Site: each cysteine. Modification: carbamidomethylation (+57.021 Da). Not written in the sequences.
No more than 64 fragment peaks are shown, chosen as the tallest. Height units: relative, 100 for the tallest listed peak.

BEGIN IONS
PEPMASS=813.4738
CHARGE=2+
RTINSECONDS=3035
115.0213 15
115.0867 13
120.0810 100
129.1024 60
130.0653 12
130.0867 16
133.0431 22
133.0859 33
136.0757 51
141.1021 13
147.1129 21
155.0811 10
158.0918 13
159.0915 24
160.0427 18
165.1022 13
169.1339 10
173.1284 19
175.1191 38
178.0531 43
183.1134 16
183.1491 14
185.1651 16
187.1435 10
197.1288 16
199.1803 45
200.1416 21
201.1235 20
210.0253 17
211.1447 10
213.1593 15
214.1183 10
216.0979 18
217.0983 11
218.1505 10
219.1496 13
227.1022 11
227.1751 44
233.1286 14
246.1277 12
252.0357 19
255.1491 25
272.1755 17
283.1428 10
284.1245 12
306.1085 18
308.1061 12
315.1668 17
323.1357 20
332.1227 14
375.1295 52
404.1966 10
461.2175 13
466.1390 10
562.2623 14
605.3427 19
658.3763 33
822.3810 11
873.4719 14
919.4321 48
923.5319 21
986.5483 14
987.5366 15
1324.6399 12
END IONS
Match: LLVTNVLSQPLTEAK
Posterior probability: 90%
Other contenders: none
PTMs: none; Chemical formula: C73H128N18O23; Intensity explained: 21%; Bond coverage: 6 of 14; Observed mass: 1624.933 Da
Annotated peaks:
m/z 129.1024: y1-H2O
m/z 130.0867: y1-NH3
m/z 147.1129: y1
m/z 199.1803: a2
m/z 201.1235: y2-NH3
m/z 218.1505: y2
m/z 227.1751: b2
m/z 658.3763: y6
m/z 873.4719: y8
m/z 986.5483: y9

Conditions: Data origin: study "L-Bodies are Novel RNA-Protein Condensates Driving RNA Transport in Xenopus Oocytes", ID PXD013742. Origin (species): Xenopus laevis. The study isolates L-bodies, RNA-protein condensates involved in RNA localization in Xenopus oocytes, and characterizes their proteome. Cross-linked stage II oocyte lysate was separated by size-exclusion chromatography, and void-volume fraction pools were immunoprecipitated with antibodies against an hnRNP protein or Staufen, or with control IgG, for LC-MS/MS. Recorded for this sample: material: oocyte lysate, cross-linked, size-exclusion void-volume fractions; time: stage II oocyte. Proteolytic enzyme: trypsin. Data were collected on Q Exactive.